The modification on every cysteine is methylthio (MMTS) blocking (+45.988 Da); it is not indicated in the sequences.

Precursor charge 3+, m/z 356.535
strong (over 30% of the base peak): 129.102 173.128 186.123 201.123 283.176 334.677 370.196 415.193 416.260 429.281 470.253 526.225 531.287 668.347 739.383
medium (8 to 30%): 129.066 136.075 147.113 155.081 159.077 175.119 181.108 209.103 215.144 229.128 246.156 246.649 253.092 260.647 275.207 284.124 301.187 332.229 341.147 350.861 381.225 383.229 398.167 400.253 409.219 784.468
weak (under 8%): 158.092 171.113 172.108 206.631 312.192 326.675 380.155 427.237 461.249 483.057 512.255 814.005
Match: KSLAHDGLAR, 0.99
PTMs: none | Chemical formula: C45H78N16O14 | Share of listed intensity explained: 59% | Cleavages seen: 7 of 9 | Protein's organism: Marchantia polymorpha | Precursor neutral mass: 1066.583 Da | Order not shown by the fragments: S2-L3, G7-L8
Matched peaks:
| m/z | ion |
|---|---|
| 175.119 | y1 |
| 246.156 | y2 |
| 416.260 | y4 |
| 531.287 | y5 |
| 668.347 | y6 |
| 334.677 | y6 2+ |
| 739.383 | y7 |
| 370.196 | y7 2+ |
| 470.253 | y9 2+ |
| 400.253 | b4 |
| 326.675 | b6 2+ |
| 158.092 | y1-NH3 |
| 229.128 | y2-NH3 |
| 461.249 | y9-H2O 2+ |
| 312.192 | b3-NH3 |
| 383.229 | b4-NH3 |
| 260.647 | b5-NH3 2+ |
| 350.861 | prec-NH3 3+ |
| 171.113 | GL internal |
| 173.128 | SL-CO internal |
| 181.108 | AH-CO internal |
| 201.123 | SL internal |
| 209.103 | AH internal |
| 253.092 | HD internal |
| 409.219 | SLAH internal |

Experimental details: The analysed material came from Marchantia polymorpha. Protein digestion was performed with trypsin. Which instrument and fragmentation? Orbitrap Exploris 480 and HCD.